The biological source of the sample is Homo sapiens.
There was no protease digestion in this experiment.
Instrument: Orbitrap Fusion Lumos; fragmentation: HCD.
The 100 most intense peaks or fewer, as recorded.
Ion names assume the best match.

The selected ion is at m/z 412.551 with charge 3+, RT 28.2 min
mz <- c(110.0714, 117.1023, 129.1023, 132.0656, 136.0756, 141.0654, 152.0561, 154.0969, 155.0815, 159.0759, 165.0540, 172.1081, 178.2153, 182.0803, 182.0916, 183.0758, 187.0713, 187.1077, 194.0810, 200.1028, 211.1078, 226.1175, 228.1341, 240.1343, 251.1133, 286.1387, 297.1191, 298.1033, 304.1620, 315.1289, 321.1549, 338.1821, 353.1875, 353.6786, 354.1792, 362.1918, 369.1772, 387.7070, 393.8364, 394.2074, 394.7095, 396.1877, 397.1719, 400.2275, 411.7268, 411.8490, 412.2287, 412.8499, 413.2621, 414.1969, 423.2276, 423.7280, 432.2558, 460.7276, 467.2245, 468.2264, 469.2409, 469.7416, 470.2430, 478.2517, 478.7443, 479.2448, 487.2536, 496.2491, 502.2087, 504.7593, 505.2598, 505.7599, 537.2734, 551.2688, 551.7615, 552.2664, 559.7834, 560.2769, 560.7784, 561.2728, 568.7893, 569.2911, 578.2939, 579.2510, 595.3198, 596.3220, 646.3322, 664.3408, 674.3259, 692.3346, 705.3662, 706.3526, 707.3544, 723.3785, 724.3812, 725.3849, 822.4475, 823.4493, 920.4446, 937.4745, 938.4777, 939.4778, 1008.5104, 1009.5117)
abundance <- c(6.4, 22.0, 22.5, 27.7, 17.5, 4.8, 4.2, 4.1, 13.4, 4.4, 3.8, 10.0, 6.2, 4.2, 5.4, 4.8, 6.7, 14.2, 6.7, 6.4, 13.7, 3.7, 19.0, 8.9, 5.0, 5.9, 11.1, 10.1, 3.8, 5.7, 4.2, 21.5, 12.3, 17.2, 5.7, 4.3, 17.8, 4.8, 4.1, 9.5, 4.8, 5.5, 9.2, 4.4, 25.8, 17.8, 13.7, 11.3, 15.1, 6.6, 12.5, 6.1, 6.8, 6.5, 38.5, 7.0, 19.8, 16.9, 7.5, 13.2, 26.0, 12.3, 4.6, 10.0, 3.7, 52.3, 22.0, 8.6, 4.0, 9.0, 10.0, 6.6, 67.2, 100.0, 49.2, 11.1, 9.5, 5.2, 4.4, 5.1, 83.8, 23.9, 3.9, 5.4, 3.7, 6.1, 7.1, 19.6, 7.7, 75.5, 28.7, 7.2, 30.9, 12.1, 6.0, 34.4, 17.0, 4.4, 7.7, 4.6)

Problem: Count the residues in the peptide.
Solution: It contains 10 residues.

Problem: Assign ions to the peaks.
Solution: y1+ +Y = 182.0803, y2+ +R = 338.1821, y3+ +E = 467.2245, y4+ +K = 595.3198, y5+ +Q = 723.3785, y5++ = 362.1918, y6+ +V = 822.4475, y7+ +D = 937.4745, y7++ = 469.2409, y8+ +A = 1008.5104, y8++ = 504.7593, y9++ +Q = 568.7893, b2+ +VQ = 228.1341, b4+ +AD = 414.1969, y2-NH3+ = 321.1549, y4-NH3+ = 578.2939, y5-H2O+ = 705.3662, y5-NH3+ = 706.3526, y5-H2O++ = 353.1875, y5-NH3++ = 353.6786, y7-NH3+ = 920.4446, y7-NH3++ = 460.7276, y9-H2O++ = 559.7834, y9-NH3++ = 560.2769, b2-NH3+ = 211.1078, b4-H2O+ = 396.1877, b4-NH3+ = 397.1719, int AD-CO = 159.0759, int QA-CO = 172.1081, int AD = 187.0713, int QA = 200.1028, int ADV = 286.1387, int QAD = 315.1289, imm Y = 136.0756, y5-NH3++ iso1 = 354.1792, y3+ iso1 = 468.2264, y7++ iso1 = 469.7416, y7++ iso2 = 470.2430, y8++ iso1 = 505.2598, y8++ iso2 = 505.7599, y9-NH3++ iso1 = 560.7784, y9++ iso1 = 569.2911, y4+ iso1 = 596.3220, y5-NH3+ iso1 = 707.3544, y5+ iso1 = 724.3812, y5+ iso2 = 725.3849, y6+ iso1 = 823.4493, y7+ iso1 = 938.4777, y7+ iso2 = 939.4778, y8+ iso1 = 1009.5117

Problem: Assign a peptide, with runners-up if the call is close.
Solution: VQADVQKERY
Confidence in the match: 99%

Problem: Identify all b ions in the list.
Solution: b2 and b4.

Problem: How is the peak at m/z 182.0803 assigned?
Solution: You are looking at y1+ at m/z 182.0803, which corresponds to the last residue (Y), charge 1+.